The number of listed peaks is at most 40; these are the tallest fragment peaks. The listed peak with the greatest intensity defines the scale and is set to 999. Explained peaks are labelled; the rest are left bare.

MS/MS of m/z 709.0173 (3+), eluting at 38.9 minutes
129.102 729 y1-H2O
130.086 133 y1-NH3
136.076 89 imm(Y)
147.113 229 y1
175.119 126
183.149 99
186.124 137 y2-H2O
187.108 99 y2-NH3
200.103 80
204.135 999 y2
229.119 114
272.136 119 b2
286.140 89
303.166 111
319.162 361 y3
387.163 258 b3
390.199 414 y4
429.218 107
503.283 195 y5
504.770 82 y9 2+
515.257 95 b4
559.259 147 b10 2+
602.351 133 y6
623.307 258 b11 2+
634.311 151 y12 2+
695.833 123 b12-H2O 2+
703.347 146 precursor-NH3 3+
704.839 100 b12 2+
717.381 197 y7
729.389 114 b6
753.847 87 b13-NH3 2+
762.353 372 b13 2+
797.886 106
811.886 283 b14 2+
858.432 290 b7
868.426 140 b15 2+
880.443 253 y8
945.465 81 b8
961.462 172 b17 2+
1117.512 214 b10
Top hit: RDDKTLESGDKYDVIADGK
Probability correct: 0.99
Modifications: none
Theoretical neutral mass: 2124.0335 Da
Precursor error: -1.6 ppm
Intensity explained: 90%
Protein match: Titin (TTN, Q8WZ42)
Observed mass: 2124.030 Da
Order not fixed by the main ion series: R1-D2, T5-L6, G9-D10

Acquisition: Sample origin: Homo sapiens. Peptides were produced with trypsin as the protease. Fragment ions were generated by HCD.